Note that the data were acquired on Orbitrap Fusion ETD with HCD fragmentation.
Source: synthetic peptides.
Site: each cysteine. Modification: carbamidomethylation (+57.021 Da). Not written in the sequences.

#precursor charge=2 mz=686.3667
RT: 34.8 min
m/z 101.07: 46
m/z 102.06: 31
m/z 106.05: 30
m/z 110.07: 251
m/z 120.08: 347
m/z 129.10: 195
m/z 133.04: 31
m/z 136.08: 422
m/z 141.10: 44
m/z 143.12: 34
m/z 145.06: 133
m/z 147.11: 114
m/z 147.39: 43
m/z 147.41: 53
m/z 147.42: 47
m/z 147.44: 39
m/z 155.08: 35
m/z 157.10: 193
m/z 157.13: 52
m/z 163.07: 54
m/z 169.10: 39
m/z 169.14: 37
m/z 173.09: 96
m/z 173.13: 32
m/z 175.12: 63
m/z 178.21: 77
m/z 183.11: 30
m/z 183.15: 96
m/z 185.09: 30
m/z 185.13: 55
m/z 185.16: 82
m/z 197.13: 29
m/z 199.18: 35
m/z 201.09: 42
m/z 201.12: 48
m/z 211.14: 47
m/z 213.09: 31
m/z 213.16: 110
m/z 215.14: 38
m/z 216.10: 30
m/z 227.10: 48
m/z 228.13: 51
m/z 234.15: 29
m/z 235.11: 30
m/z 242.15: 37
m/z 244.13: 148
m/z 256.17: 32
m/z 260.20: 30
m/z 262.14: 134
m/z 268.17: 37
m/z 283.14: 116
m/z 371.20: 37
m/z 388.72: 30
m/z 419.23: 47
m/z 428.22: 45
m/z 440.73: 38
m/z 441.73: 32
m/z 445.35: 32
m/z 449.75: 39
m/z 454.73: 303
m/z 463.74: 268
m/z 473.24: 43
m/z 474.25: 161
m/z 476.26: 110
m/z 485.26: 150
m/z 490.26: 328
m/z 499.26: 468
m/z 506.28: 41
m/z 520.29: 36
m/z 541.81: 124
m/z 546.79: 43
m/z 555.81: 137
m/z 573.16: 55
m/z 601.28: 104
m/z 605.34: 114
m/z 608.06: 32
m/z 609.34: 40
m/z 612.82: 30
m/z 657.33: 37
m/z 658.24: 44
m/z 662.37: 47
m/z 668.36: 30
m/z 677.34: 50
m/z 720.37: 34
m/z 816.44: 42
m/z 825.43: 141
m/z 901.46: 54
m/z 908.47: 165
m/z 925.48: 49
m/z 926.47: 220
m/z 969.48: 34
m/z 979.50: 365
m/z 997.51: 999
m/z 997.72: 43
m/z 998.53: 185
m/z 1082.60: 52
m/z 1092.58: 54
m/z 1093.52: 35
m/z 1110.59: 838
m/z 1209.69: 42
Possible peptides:
1. APLHSVGYTALVGS - near certain
PTMs: none
Precursor mass error: -0.4 ppm
Backbone bonds with an ion: 10 of 13
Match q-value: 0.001
Termini: one end was not made by the enzyme
Peak assignments:
997.51,b10
1110.59,b11
499.26,b10^2
136.08,Imm-Y
979.50,b10-H2O
490.26,b10-H2O^2
454.73,b9-H2O^2
463.74,b9^2
110.07,Imm-H
926.47,b9
129.10,internal VG-CO
157.10,internal VG
998.53,b10 13C
908.47,b9-H2O
244.13,y3-H2O
825.43,b8
555.81,b11^2
262.14,y3
145.06,y2-H2O
605.34,b6
213.16,internal LV
183.15,internal PL-CO
173.09,internal TA
185.16,internal LV-CO
185.13,internal AL
1092.58,b11-H2O
163.07,y2
1082.60,a11
157.13,internal AL-CO
662.37,b7
211.14,internal PL
141.10,a2
546.79,b11-H2O^2
1209.69,b12
506.28,b5
169.10,b2
155.08,internal TA-H2O
106.05,y1